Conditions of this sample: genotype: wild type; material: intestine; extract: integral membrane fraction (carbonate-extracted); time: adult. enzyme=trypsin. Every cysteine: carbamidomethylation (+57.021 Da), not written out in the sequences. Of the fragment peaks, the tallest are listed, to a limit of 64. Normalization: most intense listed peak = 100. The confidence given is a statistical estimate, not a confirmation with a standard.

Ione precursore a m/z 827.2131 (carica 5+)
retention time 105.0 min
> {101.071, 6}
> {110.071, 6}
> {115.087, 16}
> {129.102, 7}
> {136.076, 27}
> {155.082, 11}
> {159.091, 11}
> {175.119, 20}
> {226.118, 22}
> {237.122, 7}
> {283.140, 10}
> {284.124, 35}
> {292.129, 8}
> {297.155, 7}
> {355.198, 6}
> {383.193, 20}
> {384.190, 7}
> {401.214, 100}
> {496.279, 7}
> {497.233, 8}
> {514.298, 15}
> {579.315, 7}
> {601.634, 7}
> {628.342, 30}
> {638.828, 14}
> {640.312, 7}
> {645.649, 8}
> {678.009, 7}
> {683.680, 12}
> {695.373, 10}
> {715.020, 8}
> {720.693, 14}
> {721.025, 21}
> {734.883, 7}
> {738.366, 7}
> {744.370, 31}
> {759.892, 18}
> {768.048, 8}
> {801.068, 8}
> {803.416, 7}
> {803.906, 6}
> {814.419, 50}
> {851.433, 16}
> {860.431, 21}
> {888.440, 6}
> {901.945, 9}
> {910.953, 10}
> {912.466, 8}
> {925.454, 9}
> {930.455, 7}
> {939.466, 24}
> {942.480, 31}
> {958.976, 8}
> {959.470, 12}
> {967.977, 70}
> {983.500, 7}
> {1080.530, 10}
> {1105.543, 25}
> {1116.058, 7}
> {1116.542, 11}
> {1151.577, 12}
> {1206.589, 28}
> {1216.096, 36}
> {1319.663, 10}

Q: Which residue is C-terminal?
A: R (arginine).

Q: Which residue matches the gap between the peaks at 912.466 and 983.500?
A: It works out to 71.034, which fits alanine (A) (residue mass 71.037).

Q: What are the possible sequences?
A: ASRPYSIHAHGVLESNTGGPQAAEPGEVLTYQWNIPER (99%)

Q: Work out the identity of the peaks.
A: 101.071 [Q immonium], 110.071 [H immonium], 136.076 [Y immonium], 155.082 [int. GP], 159.091 [W immonium], 175.119 [y1], 226.118 [int. PQ], 283.140 [int. GPQ], 284.124 [int. EPG], 292.129 [int. YQ], 297.155 [int. PQA], 383.193 [int. PGEV], 384.190 [y3-NH3], 401.214 [y3], 496.279 [int. PGEVL], 497.233 [int. PQAAE], 514.298 [y4], 628.342 [y5], 638.828 [b12++], 645.649 [b19+++], 678.009 [b20+++], 695.373 [b13++], 720.693 [b21+++], 721.025 [b21+++ iso1], 744.370 [b22+++], 759.892 [b14++], 768.048 [b23+++], 803.416 [b15++], 814.419 [y6], 851.433 [y14++], 860.431 [b16++], 901.945 [b17-H2O++], 910.953 [b17++], 912.466 [b8], 925.454 [y7-NH3], 930.455 [b18-H2O++], 939.466 [b18++], 942.480 [y7], 958.976 [b19-H2O++], 959.470 [b19-NH3++], 967.977 [b19++], 983.500 [b9], 1080.530 [b21++], 1105.543 [y8], 1116.058 [b22++], 1151.577 [b23++], 1206.589 [y9], 1216.096 [b24++], 1319.663 [y10]